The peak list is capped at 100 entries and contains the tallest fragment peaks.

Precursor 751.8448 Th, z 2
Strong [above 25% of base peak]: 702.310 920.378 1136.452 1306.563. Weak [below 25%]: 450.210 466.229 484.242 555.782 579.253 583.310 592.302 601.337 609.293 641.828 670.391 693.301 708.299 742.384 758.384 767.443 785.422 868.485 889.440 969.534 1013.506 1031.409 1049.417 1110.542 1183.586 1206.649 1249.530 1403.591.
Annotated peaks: 450.210 = y3 | 579.253 = y4 | 708.299 = y5 | 920.378 = y7 | 1049.417 = y8 | 1136.452 = y9 | 1249.530 = y10 | 1306.563 = y11 | 702.310 = y12++ | 583.310 = b6 | 1031.409 = y8-H2O | 693.301 = y12-H2O++ | 484.242 = int. PGLSE
ID: VPGLSEPDEEGW(diox)R - good, 85%; none of these - speculative, 15%
Elemental formula: C64H95N17O25
Theoretical neutral mass: 1501.6685 Da
Error: +4.4 ppm
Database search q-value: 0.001
Observed mass: 1501.675 Da
Order not shown by the fragments: P7-D8, G11-R13

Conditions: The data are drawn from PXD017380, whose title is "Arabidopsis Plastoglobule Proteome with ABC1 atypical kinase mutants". Species of origin: Arabidopsis thaliana. Experimental condition: strain: Col-0; time: 2.5 weeks growth; medium: soil, 16 hour photoperiod. enzyme=trypsin. MS instrument: Q Exactive.